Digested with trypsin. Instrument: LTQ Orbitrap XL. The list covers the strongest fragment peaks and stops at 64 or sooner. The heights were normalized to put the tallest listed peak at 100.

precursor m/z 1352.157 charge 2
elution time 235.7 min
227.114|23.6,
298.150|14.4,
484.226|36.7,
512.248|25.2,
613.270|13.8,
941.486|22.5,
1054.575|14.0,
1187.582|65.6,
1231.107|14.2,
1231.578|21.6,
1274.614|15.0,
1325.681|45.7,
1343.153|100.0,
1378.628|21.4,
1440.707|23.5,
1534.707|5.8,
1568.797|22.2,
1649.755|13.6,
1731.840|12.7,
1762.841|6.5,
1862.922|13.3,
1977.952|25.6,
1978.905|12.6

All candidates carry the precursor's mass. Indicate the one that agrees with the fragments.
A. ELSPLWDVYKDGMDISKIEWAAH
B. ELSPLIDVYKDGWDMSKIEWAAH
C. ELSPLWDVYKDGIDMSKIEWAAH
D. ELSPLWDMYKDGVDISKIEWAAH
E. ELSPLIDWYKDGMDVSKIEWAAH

D; ELSPLWDMYKDGVDISKIEWAAH. Tally of matched b and y ions: 14 for A, 10 for B, 11 for C, 19 for D and 10 for E.

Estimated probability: 0.95
Alternative assignments: ELSPLWDM[Oxidation]FKDGVDISKIEWAAH (0.05)
Annotation for the first candidate:
227.114  y(2)
298.150  y(3)
484.226  y(4)
512.248  int. PLWD
613.270  y(5)
941.486  y(8)
1054.575  y(9)
1187.582  y(20)(2+)
1231.107  y(21)(2+)
1274.614  b(22)(2+)
1325.681  y(12)
1343.153  precursor-H2O(2+)
1378.628  b(11)
1440.707  y(13)
1534.707  b(13)
1568.797  y(14)
1649.755  b(14)
1731.840  y(15)
1762.841  b(15)
1862.922  y(16)
1977.952  b(17)